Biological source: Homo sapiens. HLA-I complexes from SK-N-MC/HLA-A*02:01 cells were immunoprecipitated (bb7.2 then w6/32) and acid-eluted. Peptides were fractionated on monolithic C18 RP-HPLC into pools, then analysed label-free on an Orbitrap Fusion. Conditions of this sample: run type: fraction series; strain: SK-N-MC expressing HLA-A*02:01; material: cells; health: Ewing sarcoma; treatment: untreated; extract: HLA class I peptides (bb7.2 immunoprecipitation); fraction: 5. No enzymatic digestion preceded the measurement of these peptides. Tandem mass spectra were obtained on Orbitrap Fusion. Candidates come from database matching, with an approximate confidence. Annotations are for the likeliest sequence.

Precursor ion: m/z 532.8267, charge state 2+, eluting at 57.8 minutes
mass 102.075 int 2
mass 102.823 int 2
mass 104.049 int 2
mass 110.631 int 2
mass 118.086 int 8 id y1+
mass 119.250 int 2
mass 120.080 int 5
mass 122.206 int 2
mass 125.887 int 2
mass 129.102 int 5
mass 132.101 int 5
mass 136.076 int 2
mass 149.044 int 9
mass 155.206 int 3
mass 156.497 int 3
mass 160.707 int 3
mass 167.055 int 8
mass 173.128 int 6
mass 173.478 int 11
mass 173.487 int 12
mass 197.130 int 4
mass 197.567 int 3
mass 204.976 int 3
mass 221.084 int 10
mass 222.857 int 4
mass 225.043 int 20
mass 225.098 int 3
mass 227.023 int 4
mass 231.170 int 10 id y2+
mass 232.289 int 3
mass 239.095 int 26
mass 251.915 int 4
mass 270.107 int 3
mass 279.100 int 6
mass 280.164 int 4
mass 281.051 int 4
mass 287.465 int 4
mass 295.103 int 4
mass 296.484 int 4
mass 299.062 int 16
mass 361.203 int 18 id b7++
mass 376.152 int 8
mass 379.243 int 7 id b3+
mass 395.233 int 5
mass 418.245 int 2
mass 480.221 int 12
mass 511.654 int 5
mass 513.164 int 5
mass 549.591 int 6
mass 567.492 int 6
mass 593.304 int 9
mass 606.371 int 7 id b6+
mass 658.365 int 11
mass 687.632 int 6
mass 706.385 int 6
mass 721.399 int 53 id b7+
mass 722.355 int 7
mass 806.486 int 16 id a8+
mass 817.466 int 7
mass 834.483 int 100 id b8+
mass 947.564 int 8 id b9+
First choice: KLHGGIDILV
Confidence in the match: firm
Modified residues: none | Formula: C49H85N13O13 | Monoisotopic mass: 1063.6390 Da | Matched intensity: 42% | Bonds covered: 5 of 9 | Neutral mass: 1063.639 Da | Residues the ladder does not order: K1-H3, G4-I6